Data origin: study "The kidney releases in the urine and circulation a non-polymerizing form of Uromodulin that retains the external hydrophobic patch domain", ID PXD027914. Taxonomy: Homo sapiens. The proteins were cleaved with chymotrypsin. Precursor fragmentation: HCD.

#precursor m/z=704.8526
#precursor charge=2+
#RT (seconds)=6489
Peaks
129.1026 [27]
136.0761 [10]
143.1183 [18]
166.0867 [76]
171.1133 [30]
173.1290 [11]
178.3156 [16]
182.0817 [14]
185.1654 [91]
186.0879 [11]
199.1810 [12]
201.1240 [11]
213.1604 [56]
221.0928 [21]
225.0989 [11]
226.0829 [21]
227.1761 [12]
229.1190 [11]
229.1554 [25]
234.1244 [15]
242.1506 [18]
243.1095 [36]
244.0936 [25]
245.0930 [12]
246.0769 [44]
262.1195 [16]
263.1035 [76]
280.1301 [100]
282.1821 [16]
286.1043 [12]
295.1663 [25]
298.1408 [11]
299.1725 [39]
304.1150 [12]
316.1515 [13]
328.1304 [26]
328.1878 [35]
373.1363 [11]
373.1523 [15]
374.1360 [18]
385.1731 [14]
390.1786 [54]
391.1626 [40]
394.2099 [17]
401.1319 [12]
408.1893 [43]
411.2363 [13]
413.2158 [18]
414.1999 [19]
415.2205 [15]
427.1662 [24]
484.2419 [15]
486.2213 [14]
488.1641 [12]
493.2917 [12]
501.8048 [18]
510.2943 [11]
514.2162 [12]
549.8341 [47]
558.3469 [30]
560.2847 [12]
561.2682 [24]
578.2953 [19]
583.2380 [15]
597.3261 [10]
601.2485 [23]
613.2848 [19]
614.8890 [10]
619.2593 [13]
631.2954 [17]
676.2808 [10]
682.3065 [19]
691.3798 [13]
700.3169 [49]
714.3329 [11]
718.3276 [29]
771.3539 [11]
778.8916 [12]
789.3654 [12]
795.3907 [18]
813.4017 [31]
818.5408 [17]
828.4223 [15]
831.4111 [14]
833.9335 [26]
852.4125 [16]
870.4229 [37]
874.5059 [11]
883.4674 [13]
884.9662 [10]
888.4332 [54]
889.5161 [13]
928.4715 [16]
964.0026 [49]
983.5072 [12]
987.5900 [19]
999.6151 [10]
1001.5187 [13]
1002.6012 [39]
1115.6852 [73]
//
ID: VLDSSESIGLQNF (firm)
PTMs: none | Molecular formula: C61H97N15O23 | Error: +1.8 ppm | Cleavages seen: 10 of 12 | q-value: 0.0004 | Protein match: Collagen alpha-1(VI) chain (COL6A1, P12109) | Location: 619-631 | Precursor neutral mass: 1407.691 Da | Residues whose order the peaks leave open: V1-L2, S5-E6
Annotation:
ion	m/z
y1	166.09
y2	280.13
y3	408.19
y5	578.30
y6	691.38
b2	213.16
b3	328.19
b4	415.22
b6	631.30
b7	718.33
b8	831.41
b9	888.43
b10	1001.52
y2-H2O	262.12
y2-NH3	263.10
y3-H2O	390.18
y3-NH3	391.16
y5-NH3	561.27
b5-H2O	484.24
b6-H2O	613.28
b7-H2O	700.32
b8-H2O	813.40
b9-H2O	870.42
b10-H2O	983.51
a2	185.17
internal SSE-H2O	286.10
internal LDS-H2O	298.14
internal GLQ	299.17
internal SSE	304.12
internal LDS	316.15
internal GLQN	413.22